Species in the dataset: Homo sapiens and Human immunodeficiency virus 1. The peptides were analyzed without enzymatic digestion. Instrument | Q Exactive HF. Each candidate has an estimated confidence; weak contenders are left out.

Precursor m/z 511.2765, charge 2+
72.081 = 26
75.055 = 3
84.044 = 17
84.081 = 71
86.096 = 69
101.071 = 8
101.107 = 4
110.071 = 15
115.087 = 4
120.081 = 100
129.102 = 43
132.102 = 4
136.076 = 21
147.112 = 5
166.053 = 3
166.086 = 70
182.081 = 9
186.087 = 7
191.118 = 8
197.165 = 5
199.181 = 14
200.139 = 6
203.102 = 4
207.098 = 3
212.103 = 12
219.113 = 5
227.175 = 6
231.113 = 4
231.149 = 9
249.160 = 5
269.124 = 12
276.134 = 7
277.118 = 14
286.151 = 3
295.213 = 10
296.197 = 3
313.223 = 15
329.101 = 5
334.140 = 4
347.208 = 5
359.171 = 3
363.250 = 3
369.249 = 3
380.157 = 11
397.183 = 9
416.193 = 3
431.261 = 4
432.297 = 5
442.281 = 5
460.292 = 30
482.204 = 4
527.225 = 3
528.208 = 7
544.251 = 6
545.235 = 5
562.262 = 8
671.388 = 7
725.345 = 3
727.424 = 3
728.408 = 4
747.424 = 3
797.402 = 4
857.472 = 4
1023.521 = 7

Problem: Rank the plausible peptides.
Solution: {"KAIFPNGQF": "99%"}

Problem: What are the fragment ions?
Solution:
imm(Q-NH3) 84.04
imm(K-NH3) 84.08
imm(L/I) 86.10
imm(Q) 101.07
a1 101.11
imm(F) 120.08
y1 166.09
internal-GQ 186.09
b2 200.14
internal-PN 212.10
internal-PNG 269.12
y2-H2O 276.13
y2-NH3 277.12
b3-H2O 295.21
b3-NH3 296.20
b3 313.22
y3-NH3 334.14
internal-FPN 359.17
internal-PNGQ 397.18
internal-FPNG 416.19
a4 432.30
b4-H2O 442.28
b4 460.29
y5-NH3 545.24
y5 562.26
b6 671.39
b7 728.41

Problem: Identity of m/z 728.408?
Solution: That's b7 at m/z 728.408, in other words the first 7 residues (KAIFPNG), charge 1+.

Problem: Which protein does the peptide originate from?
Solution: E3 ubiquitin-protein ligase CBL-B (CBLB, Q13191, Homo sapiens), residues 158 to 166.